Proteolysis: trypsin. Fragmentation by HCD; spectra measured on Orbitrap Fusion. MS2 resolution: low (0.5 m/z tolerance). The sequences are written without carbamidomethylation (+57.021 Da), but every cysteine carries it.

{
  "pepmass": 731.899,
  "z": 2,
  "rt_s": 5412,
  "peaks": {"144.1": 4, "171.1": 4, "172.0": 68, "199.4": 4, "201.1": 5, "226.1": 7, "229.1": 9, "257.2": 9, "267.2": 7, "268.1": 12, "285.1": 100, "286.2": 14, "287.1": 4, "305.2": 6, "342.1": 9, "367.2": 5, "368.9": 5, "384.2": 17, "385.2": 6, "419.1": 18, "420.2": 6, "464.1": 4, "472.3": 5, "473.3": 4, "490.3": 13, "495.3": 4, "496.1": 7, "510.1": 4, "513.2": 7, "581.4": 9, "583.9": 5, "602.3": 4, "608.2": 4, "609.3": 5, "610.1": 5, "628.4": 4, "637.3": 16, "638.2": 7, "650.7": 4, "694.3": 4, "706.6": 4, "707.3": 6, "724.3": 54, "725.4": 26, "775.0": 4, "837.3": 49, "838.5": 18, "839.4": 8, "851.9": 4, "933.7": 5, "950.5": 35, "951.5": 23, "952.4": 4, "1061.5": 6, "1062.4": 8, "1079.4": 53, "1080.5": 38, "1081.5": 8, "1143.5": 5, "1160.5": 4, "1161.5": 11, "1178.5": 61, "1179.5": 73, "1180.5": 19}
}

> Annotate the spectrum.
  305.2 y(3)
  419.1 y(4)
  490.3 y(5)
  637.3 y(6)
  724.3 y(7)
  837.3 y(8)
  950.5 y(9)
  1079.4 y(10)
  1178.5 y(11)
  172.0 b(2)
  285.1 b(3)
  384.2 b(4)
  513.2 b(5)
  707.3 y(7)-NH3
  1061.5 y(10)-H2O
  1062.4 y(10)-NH3
  1160.5 y(11)-H2O
  1161.5 y(11)-NH3
  267.2 b(3)-H2O
  268.1 b(3)-NH3
  367.2 b(4)-NH3
  495.3 b(5)-H2O
  496.1 b(5)-NH3
  608.2 b(6)-H2O
  609.3 b(6)-NH3
  144.1 a(2)
  257.2 a(3)
  385.2 b(4) M+1
  420.2 y(4) M+1
  638.2 y(6) M+1
  725.4 y(7) M+1
  838.5 y(8) M+1
  951.5 y(9) M+1
  1080.5 y(10) M+1

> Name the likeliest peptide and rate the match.
NGIVELLSFANGTK
Confidence: 0.99
Other possibilities: nothing close

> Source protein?
Asp23/Gls24 family envelope stress response protein (HMPREF0389_00869, D6GQ94), residues 42 to 55.

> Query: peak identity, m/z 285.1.
m/z 285.1 is b(3): the first 3 residues (NGI), charge 1+.

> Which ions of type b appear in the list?
b2, b3, b4 and b5.

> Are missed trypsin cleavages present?
No missed sites.